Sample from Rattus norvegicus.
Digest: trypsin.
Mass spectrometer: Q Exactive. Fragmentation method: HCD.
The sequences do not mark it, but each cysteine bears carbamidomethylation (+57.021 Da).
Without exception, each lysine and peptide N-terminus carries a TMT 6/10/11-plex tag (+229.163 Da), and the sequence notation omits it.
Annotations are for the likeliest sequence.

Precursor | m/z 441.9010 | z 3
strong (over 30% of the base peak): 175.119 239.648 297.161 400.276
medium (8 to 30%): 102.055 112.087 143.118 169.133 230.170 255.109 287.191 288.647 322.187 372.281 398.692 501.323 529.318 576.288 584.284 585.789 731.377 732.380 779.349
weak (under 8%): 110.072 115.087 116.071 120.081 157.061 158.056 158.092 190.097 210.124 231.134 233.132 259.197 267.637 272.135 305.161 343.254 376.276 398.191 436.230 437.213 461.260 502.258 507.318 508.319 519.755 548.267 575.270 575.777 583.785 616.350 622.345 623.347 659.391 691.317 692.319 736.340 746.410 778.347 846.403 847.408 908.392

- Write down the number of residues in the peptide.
  The peptide has 9 residues.

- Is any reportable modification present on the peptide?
  No reportable modification.

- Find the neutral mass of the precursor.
  1322.681 Da, from (m/z − 1.00728) × 3.

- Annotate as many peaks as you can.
    102.06 E immonium
  112.09 R-NH3 immonium
  120.08 F immonium
  158.09 y1-NH3
  175.12 y1
  230.17 intact tag
  231.13 y3-NH3 2+
  239.65 y3 2+
  259.20 a1
  272.14 int DR
  287.19 b1
  288.65 y4-NH3 2+
  297.16 y4 2+
  305.16 y2-NH3
  322.19 y2
  372.28 a2
  398.19 y6 2+
  400.28 b2
  461.26 y3-NH3
  501.32 a3
  529.32 b3
  576.29 y4-NH3
  616.35 b4
  691.32 y5-NH3
  731.38 b5
  778.35 y6-NH3
  846.40 b6

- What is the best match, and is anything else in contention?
  GLESDDRFR (confidence 99%)

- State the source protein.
  Peroxiredoxin-4 (Prdx4, Q9Z0V5), residues 39 to 47.

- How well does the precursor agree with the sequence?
  Theoretical m/z = 441.9000, thus error = +2.3 ppm.

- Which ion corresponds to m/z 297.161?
  The signal at m/z 297.161 corresponds to y4 2+, namely the last 4 residues (DRFR), charge 2+.

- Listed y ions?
  y1, y2, y3, y4 and y6.